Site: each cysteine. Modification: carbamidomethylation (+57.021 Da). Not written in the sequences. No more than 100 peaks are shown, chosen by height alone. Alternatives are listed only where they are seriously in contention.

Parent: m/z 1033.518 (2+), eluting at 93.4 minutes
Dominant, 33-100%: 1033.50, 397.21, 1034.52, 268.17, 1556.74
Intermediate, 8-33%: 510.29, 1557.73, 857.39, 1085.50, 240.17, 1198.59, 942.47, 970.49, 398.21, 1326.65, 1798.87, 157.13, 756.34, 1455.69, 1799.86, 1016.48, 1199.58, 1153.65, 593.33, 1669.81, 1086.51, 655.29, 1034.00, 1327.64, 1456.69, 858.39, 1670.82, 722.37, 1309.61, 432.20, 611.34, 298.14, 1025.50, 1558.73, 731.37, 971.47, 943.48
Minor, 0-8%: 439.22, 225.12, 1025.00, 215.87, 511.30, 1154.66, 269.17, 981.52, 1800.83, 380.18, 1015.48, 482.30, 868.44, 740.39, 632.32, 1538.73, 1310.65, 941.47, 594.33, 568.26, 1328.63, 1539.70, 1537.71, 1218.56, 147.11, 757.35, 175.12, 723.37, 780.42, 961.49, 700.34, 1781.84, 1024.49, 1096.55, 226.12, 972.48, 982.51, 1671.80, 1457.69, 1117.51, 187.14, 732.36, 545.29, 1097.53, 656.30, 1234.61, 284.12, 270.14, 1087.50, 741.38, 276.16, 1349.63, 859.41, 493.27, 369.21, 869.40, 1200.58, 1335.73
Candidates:
1. [Delta:H(2)C(2)]-IQEITEQLDITTSEYEK	likely, 75%
2. another sequence or form	long shot, 25%
Observed mass: 2065.021 Da
Fragment assignments: y1 (147.11); a2 (240.17); b2 (268.17); b2 iso1 (269.17); y2 (276.16); a3 (369.21); b3-NH3 (380.18); b3 (397.21); b3 iso1 (398.21); y3 (439.22); a4 (482.30); b4-NH3 (493.27); b4 (510.29); b4 iso1 (511.30); y4 (568.26); b5-H2O (593.33); b5-H2O iso1 (594.33); b5 (611.34); y5 (655.29); y5 iso1 (656.30); b6-H2O (722.37); b6 (740.39); y6 (756.34); y7 (857.39); y7 iso1 (858.39); b7 (868.44); y8 (970.49); b8 (981.52); parent-NH3 2+ (1025.00); parent-NH3 2+ iso1 (1025.50); y9 (1085.50); y9 iso1 (1086.51); y9 iso2 (1087.50); b9 (1096.55); y10 (1198.59); y10 iso1 (1199.58); y10 iso2 (1200.58); y11-NH3 (1309.61); y11 (1326.65); y11 iso1 (1327.64); y11 iso2 (1328.63); y12 (1455.69); y12 iso1 (1456.69); y12 iso2 (1457.69); y13-H2O (1538.73); y13-NH3 (1539.70); y13 (1556.74); y13 iso1 (1557.73); y13 iso2 (1558.73); y14 (1669.81); y14 iso1 (1670.82); y15-NH3 (1781.84); y15 (1798.87); y15 iso1 (1799.86)

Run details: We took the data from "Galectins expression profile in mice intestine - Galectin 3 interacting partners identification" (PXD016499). Source organism: Mus musculus. Peptides were produced with trypsin as the protease. The experiment used HCD for fragmentation.